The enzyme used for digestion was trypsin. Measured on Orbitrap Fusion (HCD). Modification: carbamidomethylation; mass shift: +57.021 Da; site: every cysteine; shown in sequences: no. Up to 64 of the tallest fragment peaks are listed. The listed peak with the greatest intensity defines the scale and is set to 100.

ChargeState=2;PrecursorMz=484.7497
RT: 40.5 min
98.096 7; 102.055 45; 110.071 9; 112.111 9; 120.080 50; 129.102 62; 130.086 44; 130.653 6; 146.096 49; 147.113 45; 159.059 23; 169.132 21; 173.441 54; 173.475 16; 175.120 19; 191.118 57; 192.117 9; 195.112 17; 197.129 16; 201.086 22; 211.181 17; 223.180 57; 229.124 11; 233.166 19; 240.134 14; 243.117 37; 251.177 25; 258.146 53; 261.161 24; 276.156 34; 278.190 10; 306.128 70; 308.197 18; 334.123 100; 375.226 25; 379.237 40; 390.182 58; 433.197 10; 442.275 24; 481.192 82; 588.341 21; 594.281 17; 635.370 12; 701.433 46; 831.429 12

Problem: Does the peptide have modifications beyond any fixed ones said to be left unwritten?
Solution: Yes, it has an acetaldehyde adduct on the N-terminus.

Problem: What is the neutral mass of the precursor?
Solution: 967.485 Da [(m/z − 1.00728) × 2].

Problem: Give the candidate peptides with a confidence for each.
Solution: [Delta:H(2)C(2)]-FCFLVEK - 90%

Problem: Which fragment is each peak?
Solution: E immonium = 102.06, F immonium = 120.08, y1-H2O = 129.10, y1-NH3 = 130.09, a1 = 146.10, y1 = 147.11, int. FL-CO = 233.17, y2-H2O = 258.15, int. FL = 261.16, y2 = 276.16, a2 = 306.13, b2 = 334.12, y3 = 375.23, b3 = 481.19, b4 = 594.28, y5 = 635.37

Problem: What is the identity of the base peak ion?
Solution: The peak at m/z 334.123 belongs to b2, i.e. the first 2 residues (FC), charge 1+.

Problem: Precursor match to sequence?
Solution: Error in ppm: +1.2 (calculated m/z 484.7491).

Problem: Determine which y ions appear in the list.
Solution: y1, y2, y3 and y5.